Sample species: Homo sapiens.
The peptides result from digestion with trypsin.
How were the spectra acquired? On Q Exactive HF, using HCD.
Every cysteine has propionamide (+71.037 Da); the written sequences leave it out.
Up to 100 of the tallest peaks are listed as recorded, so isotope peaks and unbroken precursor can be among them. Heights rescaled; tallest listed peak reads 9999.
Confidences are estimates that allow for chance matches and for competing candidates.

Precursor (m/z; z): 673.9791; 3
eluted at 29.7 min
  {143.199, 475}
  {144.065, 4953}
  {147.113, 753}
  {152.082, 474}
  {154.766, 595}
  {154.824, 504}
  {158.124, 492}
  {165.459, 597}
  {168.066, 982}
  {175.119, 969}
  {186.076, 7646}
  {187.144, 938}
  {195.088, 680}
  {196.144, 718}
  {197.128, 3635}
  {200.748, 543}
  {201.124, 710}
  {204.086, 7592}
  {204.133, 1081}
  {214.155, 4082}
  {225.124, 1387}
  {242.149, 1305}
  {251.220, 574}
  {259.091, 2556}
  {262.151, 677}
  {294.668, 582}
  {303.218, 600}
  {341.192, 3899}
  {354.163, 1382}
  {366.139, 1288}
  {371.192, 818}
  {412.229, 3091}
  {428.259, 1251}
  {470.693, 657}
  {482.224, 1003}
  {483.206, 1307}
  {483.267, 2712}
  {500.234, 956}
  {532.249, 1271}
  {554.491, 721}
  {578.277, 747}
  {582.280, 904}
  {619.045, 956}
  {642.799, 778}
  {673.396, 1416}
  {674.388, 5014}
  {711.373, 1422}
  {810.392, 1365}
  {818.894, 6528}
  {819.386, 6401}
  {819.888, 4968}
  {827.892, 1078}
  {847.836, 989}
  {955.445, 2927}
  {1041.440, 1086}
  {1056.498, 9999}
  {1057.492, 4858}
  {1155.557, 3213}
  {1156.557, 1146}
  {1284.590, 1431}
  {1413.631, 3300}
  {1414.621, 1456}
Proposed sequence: QLEEVT[Glycan:O-HexNAc1Hex1]DEDIAAHGK, probability 90%
PTMs: O-linked sugar of composition HexNAc1Hex1 on T6; Molecular formula: C83H134N20O38; Calculated monoisotopic mass: 2018.9168 Da; Precursor mass error: -0.7 ppm; Explained intensity: 65%; Precursor neutral mass: 2018.915 Da; Order not shown by the fragments: Q1-L2, D7-E8, D9-I10
Annotation:
144.07  HexNAc fragment
147.11  y1
168.07  HexNAc-2H2O
186.08  HexNAc-H2O
195.09  internal HG
201.12  internal VT
204.09  HexNAc
204.13  y2
214.16  a2
225.12  b2-NH3
242.15  b2
259.09  internal EE
341.19  y3
354.16  b3-NH3
366.14  HexHexNAc
371.19  b3
412.23  y4
482.22  b4-H2O
483.21  b4-NH3
483.27  y5
500.23  b4
578.28  y11²⁺
582.28  b5-NH3
642.80  y12²⁺
711.37  y7
827.89  Y0²⁺
955.45  y9
1041.44  b9-H2O
1056.50  y10
1057.49  y10 isotope
1155.56  y11
1156.56  y11 isotope
1284.59  y12
1413.63  y13